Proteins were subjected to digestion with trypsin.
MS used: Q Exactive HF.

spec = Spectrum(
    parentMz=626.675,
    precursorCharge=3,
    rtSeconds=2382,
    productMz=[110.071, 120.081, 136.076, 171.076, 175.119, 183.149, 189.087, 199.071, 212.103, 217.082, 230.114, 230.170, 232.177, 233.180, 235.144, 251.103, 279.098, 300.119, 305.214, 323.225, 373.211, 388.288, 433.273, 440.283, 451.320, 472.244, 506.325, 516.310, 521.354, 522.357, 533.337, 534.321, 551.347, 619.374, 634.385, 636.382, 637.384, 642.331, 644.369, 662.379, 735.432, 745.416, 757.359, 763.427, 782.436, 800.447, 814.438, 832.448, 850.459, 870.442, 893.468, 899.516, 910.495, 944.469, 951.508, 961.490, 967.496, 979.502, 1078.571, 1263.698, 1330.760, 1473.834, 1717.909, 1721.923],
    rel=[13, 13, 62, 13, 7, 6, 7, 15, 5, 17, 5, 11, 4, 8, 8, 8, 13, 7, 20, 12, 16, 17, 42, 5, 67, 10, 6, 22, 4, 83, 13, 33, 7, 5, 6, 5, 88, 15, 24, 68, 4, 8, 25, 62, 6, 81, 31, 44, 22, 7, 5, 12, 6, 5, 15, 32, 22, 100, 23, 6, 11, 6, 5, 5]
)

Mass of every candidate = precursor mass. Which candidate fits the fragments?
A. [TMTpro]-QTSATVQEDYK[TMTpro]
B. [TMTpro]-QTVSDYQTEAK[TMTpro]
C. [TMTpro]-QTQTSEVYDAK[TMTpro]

Answer C: [TMTpro]-QTQTSEVYDAK[TMTpro]. b and y ions that find a matching peak: 3 for A, 4 for B and 12 for C.

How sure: very high
Peaks accounted for: y1 (451.320), y2 (522.357), y3 (637.384), y4 (800.447), y5 (899.516), b1 (433.273), b2 (534.321), b3 (662.379), b4 (763.427), b5 (850.459), b6 (979.502), b7 (1078.571), y3-H2O (619.374), y4-H2O (782.436), b2-H2O (516.310), b3-H2O (644.369), b4-H2O (745.416), b5-H2O (832.448), b6-H2O (961.490), a2 (506.325), a3 (634.385), a4 (735.432), a6 (951.508), int(TS-H2O) (171.076), int(TS) (189.087), int(SE-H2O) (199.071), int(TQ-H2O) (212.103), int(SE) (217.082), int(TQ) (230.114), int(YD-CO) (251.103), int(YD) (279.098), Imm-Y (136.076), whole tag (305.214)